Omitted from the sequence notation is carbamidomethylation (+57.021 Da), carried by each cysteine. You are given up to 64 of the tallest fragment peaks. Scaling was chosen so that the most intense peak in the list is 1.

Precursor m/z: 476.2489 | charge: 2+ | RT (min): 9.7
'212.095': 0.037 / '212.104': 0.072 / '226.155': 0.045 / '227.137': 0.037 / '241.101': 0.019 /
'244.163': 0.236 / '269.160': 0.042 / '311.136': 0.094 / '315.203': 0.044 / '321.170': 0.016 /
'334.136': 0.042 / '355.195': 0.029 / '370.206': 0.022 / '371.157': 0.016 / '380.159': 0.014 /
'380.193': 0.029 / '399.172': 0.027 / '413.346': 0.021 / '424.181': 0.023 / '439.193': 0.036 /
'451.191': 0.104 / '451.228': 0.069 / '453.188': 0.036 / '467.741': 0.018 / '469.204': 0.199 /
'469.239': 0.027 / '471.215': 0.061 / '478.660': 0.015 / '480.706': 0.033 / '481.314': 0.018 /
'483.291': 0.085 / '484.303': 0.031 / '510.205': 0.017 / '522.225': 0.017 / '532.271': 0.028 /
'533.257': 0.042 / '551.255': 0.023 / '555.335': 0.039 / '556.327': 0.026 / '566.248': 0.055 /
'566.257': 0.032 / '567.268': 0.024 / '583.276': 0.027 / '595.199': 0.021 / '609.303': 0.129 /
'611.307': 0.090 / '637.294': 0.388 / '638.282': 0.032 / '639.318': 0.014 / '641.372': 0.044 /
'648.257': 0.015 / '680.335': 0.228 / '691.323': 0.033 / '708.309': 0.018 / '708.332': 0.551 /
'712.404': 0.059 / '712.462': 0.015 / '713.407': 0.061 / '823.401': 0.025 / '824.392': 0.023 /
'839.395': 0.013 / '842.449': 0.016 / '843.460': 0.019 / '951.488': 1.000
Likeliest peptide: QE[Dehydrated]ASAPAAPK (strong)
Elemental formula: C41H66N12O14
Theoretical neutral mass: 950.4821 Da
Share of listed intensity explained: 71%
Bond coverage: 6 of 9
Stretches of unproven order: Q1-E2, S4-A5, P9-K10
Fragment matches: 951.488 = prec, 708.332 = b8, 637.294 = b7, 244.163 = y2, 680.335 = a8, 469.204 = b5, 609.303 = a7, 451.191 = b5-18, 311.136 = b3, 483.291 = y5, 212.104 = a2, 712.404 = y8, 226.155 = y2-18, 315.203 = y3, 227.137 = y2-17, 566.257 = b6, 467.741 = prec-17^2, 380.159 = b4-18

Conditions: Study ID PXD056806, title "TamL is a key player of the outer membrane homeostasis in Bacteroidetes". This one is from Flavobacterium johnsoniae. The sample: medium: CYE medium. Digested with trypsin. The instrument in this experiment was timsTOF Pro.